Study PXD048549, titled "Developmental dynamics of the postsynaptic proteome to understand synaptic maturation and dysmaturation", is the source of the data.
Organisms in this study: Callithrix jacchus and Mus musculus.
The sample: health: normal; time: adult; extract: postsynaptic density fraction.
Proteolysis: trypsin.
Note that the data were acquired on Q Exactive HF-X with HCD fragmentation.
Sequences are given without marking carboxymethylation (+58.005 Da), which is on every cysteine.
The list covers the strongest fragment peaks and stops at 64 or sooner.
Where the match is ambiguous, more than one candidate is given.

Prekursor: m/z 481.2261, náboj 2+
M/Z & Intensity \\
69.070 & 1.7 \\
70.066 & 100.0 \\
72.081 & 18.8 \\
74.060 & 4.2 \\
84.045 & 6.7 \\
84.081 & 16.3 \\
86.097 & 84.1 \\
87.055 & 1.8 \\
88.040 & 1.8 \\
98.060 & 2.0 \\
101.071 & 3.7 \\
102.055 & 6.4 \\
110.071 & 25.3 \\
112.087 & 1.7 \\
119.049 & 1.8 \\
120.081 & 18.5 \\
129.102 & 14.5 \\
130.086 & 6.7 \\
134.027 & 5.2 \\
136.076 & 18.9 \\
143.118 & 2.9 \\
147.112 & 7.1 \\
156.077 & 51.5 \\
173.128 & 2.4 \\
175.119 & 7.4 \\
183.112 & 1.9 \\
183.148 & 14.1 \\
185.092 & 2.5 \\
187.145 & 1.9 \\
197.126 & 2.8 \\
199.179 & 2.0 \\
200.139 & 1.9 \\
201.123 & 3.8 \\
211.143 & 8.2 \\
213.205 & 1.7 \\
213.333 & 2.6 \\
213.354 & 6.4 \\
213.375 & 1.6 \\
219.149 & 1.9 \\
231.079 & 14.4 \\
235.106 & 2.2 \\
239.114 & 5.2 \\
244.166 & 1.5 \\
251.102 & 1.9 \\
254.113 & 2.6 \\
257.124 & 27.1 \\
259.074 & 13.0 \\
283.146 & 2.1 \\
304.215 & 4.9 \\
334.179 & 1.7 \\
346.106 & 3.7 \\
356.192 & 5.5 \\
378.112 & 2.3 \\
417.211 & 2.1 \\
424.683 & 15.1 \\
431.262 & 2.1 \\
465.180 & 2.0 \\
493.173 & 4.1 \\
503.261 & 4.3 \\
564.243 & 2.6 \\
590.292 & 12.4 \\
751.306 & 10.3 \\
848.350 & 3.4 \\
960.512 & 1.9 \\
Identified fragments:
mz,ion
156.077,y1 +H
257.124,y2 +T
356.192,y3 +V
503.261,y4 +F
590.292,y5 +S
751.306,y6 +C
424.683,y7^2 +P
211.143,b2 +LP
239.114,y2-H2O
183.148,a2
173.128,internal-VT-CO
183.112,internal-VT-H2O
201.123,internal-VT
231.079,internal-PC-CO
235.106,internal-SF
259.074,internal-PC
346.106,internal-PCS
493.173,internal-PCSF
70.066,imm P
72.081,imm V
74.060,imm T
86.097,imm L/I
110.071,imm H
120.081,imm F
Putative IDs:
1. LPCSFVTH (99%)
Elemental formula: C43H64N10O13S
Precursor error: +0.1 ppm
Backbone bonds with an ion: 7 of 7
Peptide ends: one end was not made by the enzyme
Order not shown by the fragments: none